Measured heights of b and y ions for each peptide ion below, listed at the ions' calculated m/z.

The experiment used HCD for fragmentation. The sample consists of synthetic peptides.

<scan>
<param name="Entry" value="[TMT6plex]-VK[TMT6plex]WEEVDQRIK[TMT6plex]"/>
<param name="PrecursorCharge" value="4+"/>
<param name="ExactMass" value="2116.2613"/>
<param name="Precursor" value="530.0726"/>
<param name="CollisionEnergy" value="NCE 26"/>
<mzs>376.2757 387.2634 489.3598 494.3111 501.3128 543.6436 565.8342 615.3683 672.8818</mzs>
<intensities>1.0 100.0 1.0 2.0 2.0 2.0 3.0 1.0 100.0</intensities>
<assignment>"y1" "y4++" "y2" "y6++" "b4++" "b9+++" "b5++" "b6++" "b7++"</assignment>
</scan>

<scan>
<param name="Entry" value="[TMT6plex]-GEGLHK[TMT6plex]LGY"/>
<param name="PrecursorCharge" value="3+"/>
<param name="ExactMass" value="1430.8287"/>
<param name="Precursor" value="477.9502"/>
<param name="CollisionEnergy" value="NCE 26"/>
<mzs>182.0812 239.1026 352.1867 362.2030 416.2343 423.7554 473.2557 508.8082 540.8319 586.3398 597.3740 625.8847 709.4446 723.3987 846.5035</mzs>
<intensities>19.6 5.4 7.1 76.8 8.9 30.4 26.8 5.4 58.9 100.0 3.6 7.1 55.4 3.6 8.9</intensities>
<assignment>"y1" "y2" "y3" "b5++" "b2" "y5++" "b3" "y7++" "b6++" "b4" "b7++" "b8++" "y4" "b5" "y5"</assignment>
</scan>

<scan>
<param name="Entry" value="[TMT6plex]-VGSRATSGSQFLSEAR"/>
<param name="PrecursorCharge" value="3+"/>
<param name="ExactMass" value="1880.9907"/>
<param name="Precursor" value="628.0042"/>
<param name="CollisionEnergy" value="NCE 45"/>
<mzs>175.1190 246.1561 315.2003 329.2386 375.1987 386.2601 462.2307 473.2921 516.7854 575.3148 580.8147 654.3489 705.3602 722.3832 850.4418 937.4738 994.4952 1032.5636 1081.5272 1160.6221 1182.5750 1253.6121</mzs>
<intensities>100.0 65.0 6.0 16.0 5.0 17.0 15.0 14.0 12.0 13.0 41.0 17.0 5.0 17.0 6.0 6.0 11.0 7.0 13.0 6.0 8.0 9.0</intensities>
<assignment>"y1" "y2" "b4++" "b1" "y3" "b2" "y4" "b3" "b9++" "y5" "b10++" "b11++" "y13++" "y6" "y7" "y8" "y9" "b9" "y10" "b10" "y11" "y12"</assignment>
</scan>

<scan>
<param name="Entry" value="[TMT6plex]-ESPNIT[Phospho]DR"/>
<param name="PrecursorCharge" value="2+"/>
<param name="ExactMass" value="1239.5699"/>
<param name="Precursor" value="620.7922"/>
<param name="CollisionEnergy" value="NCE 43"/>
<mzs>175.1190 290.1459 359.2128 446.2448 543.2976 657.3405 770.4246 951.4386</mzs>
<intensities>100.0 15.0 40.0 45.0 2.0 41.0 6.0 2.0</intensities>
<assignment>"y1" "y2" "b1" "b2" "b3" "b4" "b5" "b6"</assignment>
</scan>

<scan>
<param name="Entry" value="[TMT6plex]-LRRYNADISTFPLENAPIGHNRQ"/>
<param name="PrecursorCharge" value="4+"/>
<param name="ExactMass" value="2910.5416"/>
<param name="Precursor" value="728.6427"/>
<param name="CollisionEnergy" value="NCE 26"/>
<mzs>147.0764 277.6433 303.1775 306.1541 362.6961 411.2225 417.2205 446.7410 473.9351 503.7625 522.9578 554.2794 555.3088 559.8170 568.2838 593.0035 611.3008 636.0176 673.3522 674.0320 697.7110 710.3989 724.3849 783.9331 821.4377 832.4595 889.0015 892.4748 897.4683 953.5228 1006.5177 1010.5443 1046.0629 1135.5603</mzs>
<intensities>3.6 3.6 3.6 10.7 1.8 100.0 8.9 17.9 1.8 12.5 16.1 8.9 14.3 28.6 7.1 10.7 30.3 37.5 8.9 44.7 46.4 17.9 66.1 98.2 96.4 3.6 25.0 7.1 3.6 26.8 10.7 17.9 25.0 5.4</intensities>
<assignment>"y1" "y4++" "y2" "y5++" "y6++" "y7++" "y3" "y8++" "b10+++" "y9++" "b11+++" "y4" "b12+++" "b7++" "y10++" "b13+++" "y5" "b14+++" "y12++" "b15+++" "b16+++" "b10++" "y6" "b11++" "y7" "b12++" "b13++" "y8" "y16++" "b14++" "y9" "b15++" "b16++" "y10"</assignment>
</scan>

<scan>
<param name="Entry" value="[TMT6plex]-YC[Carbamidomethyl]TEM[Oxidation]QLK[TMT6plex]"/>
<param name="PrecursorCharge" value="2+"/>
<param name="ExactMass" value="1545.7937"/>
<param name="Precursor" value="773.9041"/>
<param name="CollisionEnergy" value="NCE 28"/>
<mzs>376.2757 393.2336 489.3598 553.2642 577.7910 617.4184 654.3119 764.4538 783.3544 893.4964 930.3898 994.5441 1058.4485 1154.5747 1171.5325</mzs>
<intensities>100.0 78.0 29.0 29.0 4.0 21.0 17.0 23.0 44.0 7.0 5.0 9.0 11.0 18.0 13.0</intensities>
<assignment>"y1" "b1" "y2" "b2" "y7++" "y3" "b3" "y4" "b4" "y5" "b5" "y6" "b6" "y7" "b7"</assignment>
</scan>

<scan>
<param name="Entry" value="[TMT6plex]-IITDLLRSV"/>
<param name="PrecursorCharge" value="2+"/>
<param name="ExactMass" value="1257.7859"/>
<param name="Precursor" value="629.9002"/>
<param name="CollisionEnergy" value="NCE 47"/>
<mzs>118.0863 205.1183 343.2543 361.2194 456.3383 474.3035 527.8447 557.3860 571.3608 587.3875 672.4130 702.4145 785.4970 803.4622 916.5462</mzs>
<intensities>5.0 10.0 39.0 6.0 20.0 3.0 3.0 10.0 3.0 45.0 100.0 5.0 21.0 3.0 9.0</intensities>
<assignment>"y1" "y2" "b1" "y3" "b2" "y4" "b7++" "b3" "b8++" "y5" "b4" "y6" "b5" "y7" "y8"</assignment>
</scan>

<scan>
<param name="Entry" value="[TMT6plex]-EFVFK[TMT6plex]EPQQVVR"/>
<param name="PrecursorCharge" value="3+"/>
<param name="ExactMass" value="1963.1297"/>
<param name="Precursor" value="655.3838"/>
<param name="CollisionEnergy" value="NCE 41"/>
<mzs>175.1190 274.1874 359.2128 363.7165 373.2558 501.3144 506.2812 555.3416 605.3496 606.8668 619.8629 629.3729 668.3893 680.4009 726.4257 729.9351 732.4186 752.4180 796.4479 803.4694 845.9821 855.4683 895.5163 1109.6759 1212.7262 1238.7185 1359.7946 1458.8630</mzs>
<intensities>75.0 10.0 58.0 1.0 7.0 8.0 56.0 44.0 50.0 8.0 80.0 4.0 9.0 10.0 100.0 9.0 37.0 23.0 24.0 15.0 4.0 17.0 8.0 1.0 4.0 2.0 6.0 2.0</intensities>
<assignment>"y1" "y2" "b1" "y6++" "y3" "y4" "b2" "b5++" "b3" "y8++" "b6++" "y5" "b7++" "y9++" "y6" "y10++" "b8++" "b4" "b9++" "y11++" "b10++" "y7" "b11++" "b5" "y8" "b6" "y9" "y10"</assignment>
</scan>